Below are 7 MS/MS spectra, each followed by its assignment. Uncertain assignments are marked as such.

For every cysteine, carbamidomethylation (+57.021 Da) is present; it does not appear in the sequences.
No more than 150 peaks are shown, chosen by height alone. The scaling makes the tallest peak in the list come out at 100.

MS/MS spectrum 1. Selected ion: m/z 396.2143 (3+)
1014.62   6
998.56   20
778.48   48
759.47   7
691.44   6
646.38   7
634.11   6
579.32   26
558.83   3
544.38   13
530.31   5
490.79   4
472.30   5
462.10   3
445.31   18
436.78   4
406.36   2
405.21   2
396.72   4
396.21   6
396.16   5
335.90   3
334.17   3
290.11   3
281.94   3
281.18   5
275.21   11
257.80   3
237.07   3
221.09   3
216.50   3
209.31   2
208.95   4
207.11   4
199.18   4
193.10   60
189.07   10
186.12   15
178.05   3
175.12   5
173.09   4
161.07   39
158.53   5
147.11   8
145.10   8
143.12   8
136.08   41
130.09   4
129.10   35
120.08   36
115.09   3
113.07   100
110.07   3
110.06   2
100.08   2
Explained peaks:
- 147.11: y1 +K
- 275.21: y2 +K
- 445.31: y4 +AV
- 544.38: y5 +V
- 691.44: y6 +F
- 778.48: y7 +S
- 998.56: y9 +GY
- 189.07: b2 +GM
- 129.10: y1-H2O
- 130.09: y1-NH3
- 161.07: a2
- 193.10: int(GY-CO)
- 221.09: int(GY)
- 334.17: int(SFV)
- 405.21: int(SFVA)
- 120.08: imm. F
- 136.08: imm. Y
Sequence: GMGYSFVAVKK
Estimated probability: 0.99
Precursor mass error: -0.5 ppm

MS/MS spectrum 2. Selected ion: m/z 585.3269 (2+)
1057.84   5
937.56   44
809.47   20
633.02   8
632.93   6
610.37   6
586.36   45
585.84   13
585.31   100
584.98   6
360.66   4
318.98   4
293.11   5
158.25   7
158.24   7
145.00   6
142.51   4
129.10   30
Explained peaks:
- 610.37: y5
- 809.47: y7 +AQ
- 937.56: y8 +K
Sequence: TMKAQQPPIR
Estimated probability: 0.90
Precursor mass error: +0.5 ppm

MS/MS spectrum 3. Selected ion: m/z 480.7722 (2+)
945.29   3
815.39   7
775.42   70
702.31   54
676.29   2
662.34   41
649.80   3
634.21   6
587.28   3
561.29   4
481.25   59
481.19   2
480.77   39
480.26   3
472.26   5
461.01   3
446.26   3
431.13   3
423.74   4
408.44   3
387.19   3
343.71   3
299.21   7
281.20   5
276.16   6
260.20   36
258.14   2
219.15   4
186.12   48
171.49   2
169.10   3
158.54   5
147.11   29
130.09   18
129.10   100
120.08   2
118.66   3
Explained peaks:
- 147.11: y1 +K
- 276.16: y2 +E
- 446.26: y4 +AV
- 561.29: y5 +D
- 662.34: y6 +T
- 775.42: y7 +I
- 186.12: b2 +GK
- 299.21: b3 +I
- 258.14: b5++ +TD
- 129.10: y1-H2O
- 130.09: y1-NH3
- 169.10: b2-NH3
- 281.20: b3-H2O
- 472.26: prec-NH3++
- 480.77: prec++
- 387.19: int(TDAV)
Sequence: GKITDAVEK
Estimated probability: 0.99
Precursor mass error: +1.1 ppm

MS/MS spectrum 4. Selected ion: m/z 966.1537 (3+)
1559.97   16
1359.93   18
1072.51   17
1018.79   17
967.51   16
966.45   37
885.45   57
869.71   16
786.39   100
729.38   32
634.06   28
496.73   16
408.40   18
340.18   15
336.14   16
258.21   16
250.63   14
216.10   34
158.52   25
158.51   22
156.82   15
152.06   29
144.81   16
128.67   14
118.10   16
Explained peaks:
- 729.38: y6
- 786.39: y7 +G
- 885.45: y8 +V
- 216.10: b2 +SQ
- 340.18: int(PEI)
Sequence: SQPVLVQPGQTGAM[+15.9949]NSTLWVGPEIQDK
Estimated probability: 0.60
Also possible: something else (0.40)

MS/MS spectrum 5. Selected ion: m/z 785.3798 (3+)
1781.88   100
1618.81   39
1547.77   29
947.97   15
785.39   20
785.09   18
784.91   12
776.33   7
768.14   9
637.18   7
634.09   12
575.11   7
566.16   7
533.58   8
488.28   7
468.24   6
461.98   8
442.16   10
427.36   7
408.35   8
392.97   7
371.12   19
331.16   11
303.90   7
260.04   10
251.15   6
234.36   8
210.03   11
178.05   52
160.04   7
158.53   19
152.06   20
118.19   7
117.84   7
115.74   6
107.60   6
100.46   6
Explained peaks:
- 1547.77: y15
- 1618.81: y16 +A
- 1781.88: y17 +Y
- 947.97: y18++ +I
- 331.16: y6-NH3++
- 371.12: b4-H2O
- 442.16: b5-H2O
Sequence: EGSDAIYAGTREIAAGNTDLSSR
Estimated probability: 0.60
Also possible: something else (0.40)

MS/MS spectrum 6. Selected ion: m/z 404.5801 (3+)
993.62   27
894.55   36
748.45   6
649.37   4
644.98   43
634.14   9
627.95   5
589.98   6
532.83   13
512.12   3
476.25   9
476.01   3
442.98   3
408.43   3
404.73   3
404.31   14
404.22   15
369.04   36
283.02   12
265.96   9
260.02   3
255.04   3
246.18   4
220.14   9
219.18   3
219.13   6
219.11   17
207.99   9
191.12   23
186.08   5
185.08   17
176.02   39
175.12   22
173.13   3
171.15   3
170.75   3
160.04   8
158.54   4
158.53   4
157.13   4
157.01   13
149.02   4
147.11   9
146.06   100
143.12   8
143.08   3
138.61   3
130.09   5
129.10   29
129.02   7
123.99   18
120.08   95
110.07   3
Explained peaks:
- 147.11: y1 +K
- 246.18: y2 +V
- 894.55: y8
- 993.62: y9 +V
- 532.83: y10++ +A
- 219.11: b2 +FA
- 129.10: y1-H2O
- 130.09: y1-NH3
- 191.12: a2
- 649.37: int(PRQPGL)
- 120.08: imm. F
Sequence: FAVPRQPGLVK
Estimated probability: 0.99
Precursor mass error: -0.1 ppm

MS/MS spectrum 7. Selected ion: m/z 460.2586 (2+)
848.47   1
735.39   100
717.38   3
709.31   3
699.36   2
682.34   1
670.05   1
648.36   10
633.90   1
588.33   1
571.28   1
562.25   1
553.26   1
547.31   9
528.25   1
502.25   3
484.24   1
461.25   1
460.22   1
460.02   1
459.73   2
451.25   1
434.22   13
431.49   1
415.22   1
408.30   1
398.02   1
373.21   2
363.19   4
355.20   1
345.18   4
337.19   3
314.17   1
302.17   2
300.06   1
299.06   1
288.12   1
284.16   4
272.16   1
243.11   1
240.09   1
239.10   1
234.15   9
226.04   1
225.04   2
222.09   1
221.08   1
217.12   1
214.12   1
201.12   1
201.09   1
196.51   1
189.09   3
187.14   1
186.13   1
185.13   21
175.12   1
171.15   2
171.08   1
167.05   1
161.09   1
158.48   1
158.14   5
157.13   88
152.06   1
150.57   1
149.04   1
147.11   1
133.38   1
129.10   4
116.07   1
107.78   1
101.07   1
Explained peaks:
- 147.11: y1 +K
- 234.15: y2 +S
- 363.19: y3 +E
- 434.22: y4 +A
- 547.31: y5 +I
- 648.36: y6 +T
- 735.39: y7 +S
- 848.47: y8 +I
- 185.13: b2 +AI
- 272.16: b3 +S
- 373.21: b4 +T
- 129.10: y1-H2O
- 217.12: y2-NH3
- 345.18: y3-H2O
- 717.38: y7-H2O
- 355.20: b4-H2O
- 157.13: a2
- 451.25: prec-H2O++
- 161.09: int(ST-CO)
- 171.08: int(ST-H2O)
- 189.09: int(ST)
- 201.09: int(AE)
- 201.12: int(IS)
- 284.16: int(IST-H2O)
- 288.12: int(AES)
- 302.17: int(IST)
- 314.17: int(IAE)
- 415.22: int(TIAE)
- 158.14: a2 iso1
- 186.13: b2 iso1
Sequence: AISTIAESK
Estimated probability: 0.99
Precursor mass error: +0.5 ppm

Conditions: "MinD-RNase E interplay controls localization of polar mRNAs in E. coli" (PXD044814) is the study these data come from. This one is from Escherichia coli. Digestion protease: trypsin. These spectra were measured on Q Exactive Plus. Charge deconvolution was applied to those fragments whose charge was readable.